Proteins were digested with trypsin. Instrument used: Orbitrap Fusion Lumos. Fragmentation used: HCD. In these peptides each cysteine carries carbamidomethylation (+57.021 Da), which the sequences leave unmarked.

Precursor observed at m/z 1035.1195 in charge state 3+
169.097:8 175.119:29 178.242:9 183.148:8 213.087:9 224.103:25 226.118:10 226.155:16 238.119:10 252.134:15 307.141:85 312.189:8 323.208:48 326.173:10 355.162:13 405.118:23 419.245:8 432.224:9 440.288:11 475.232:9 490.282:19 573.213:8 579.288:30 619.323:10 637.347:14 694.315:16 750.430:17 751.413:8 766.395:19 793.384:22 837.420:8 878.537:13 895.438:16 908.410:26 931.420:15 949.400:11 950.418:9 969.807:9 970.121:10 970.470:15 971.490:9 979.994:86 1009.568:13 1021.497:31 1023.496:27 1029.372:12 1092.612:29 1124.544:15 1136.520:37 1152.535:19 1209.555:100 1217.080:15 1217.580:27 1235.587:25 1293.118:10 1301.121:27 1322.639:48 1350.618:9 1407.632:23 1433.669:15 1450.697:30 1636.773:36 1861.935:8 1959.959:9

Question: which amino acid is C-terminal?
That is arginine (R).

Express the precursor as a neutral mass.
3102.337 Da = 3 × (m/z − 1.00728).

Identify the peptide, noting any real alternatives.
1. S[+79.9663]PGT[+79.9663]PAGEGSGSPPKWQIGEQEFEALMR (98%)

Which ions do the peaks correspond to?
y10 1209.555; y16^2 979.994; y11 1322.639; internal PPK 323.208; y13 1636.773; y12 1450.697; y1 175.119; y8 1023.496; y24^2 1301.121; y22^2 iso1 1217.580; b3-H3PO4 224.103; b4-H3PO4 405.118; y4 490.282; y9 1152.535; y6 766.395; internal PPKWQI 750.430; y7 895.438; internal PK 226.155; y22^2 1217.080; y12-NH3 1433.669; internal PPKWQ 637.347; internal PAGE 355.162; internal PAG 226.118; y5 619.323; b26-H3PO4^2 1350.618; y16-NH3^2 971.490; internal PA 169.097; y15 1861.935; y3 419.245; b6-H3PO4 573.213

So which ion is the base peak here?
The peak at m/z 1209.555 belongs to y10, i.e. the last 10 residues (GEQEFEALMR), charge 1+.

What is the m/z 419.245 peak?
The signal at m/z 419.245 corresponds to y3, namely the last 3 residues (LMR), charge 1+.

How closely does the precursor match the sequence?
The theoretical m/z is 1035.1138, which gives an error of +5.5 ppm.